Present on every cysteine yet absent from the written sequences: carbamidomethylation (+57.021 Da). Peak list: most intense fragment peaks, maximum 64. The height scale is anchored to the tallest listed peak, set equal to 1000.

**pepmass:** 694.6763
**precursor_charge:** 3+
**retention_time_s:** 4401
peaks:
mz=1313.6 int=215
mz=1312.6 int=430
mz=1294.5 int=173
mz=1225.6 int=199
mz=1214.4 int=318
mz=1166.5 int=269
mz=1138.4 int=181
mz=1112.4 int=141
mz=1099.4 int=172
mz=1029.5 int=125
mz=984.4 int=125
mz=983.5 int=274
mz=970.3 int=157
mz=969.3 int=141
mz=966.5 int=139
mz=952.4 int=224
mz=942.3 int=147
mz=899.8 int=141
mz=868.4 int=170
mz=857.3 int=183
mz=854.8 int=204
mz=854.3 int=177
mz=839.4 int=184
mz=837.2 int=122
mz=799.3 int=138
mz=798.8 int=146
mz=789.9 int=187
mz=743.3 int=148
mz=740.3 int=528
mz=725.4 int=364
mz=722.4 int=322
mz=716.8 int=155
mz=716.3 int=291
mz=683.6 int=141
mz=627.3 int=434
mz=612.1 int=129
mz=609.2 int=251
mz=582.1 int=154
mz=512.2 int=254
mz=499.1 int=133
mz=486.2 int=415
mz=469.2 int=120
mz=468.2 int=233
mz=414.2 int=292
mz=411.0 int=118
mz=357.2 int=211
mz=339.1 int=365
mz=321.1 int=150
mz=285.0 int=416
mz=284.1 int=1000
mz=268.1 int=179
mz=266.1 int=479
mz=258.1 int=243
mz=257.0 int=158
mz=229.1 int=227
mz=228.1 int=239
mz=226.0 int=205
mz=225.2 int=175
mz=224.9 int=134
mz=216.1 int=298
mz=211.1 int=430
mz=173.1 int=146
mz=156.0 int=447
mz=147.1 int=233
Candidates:
1) [Formyl]-LSQEFHSLEDKLDLDHK [90%]
Modified residues: formylation on the N-terminus
Elemental formula: C91H140N24O32
Mass error: +0.3 ppm
Explained intensity: 53%
Assignments: y1 (147.1) | b2-H2O (211.1) | y2-H2O (266.1) | y2 (284.1) | b3-H2O (339.1) | b3 (357.2) | b4-H2O (468.2) | b4 (486.2) | y4 (512.2) | y5 (627.3) | y12++ (725.4) | y6 (740.3) | y13-H2O++ (789.9) | y13++ (798.8) | b7-H2O (839.4) | b7 (857.3) | y7 (868.4) | b15++ (899.8) | b8-H2O (952.4) | y8-NH3 (966.5) | y8 (983.5) | y8 isotope (984.4) | b9 (1099.4) | b10 (1214.4) | y10 (1225.6) | y11 (1312.6) | y11 isotope (1313.6)

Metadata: The proteins were cleaved with trypsin. Acquired with HCD fragmentation. MS2 resolution: low (0.5 m/z tolerance).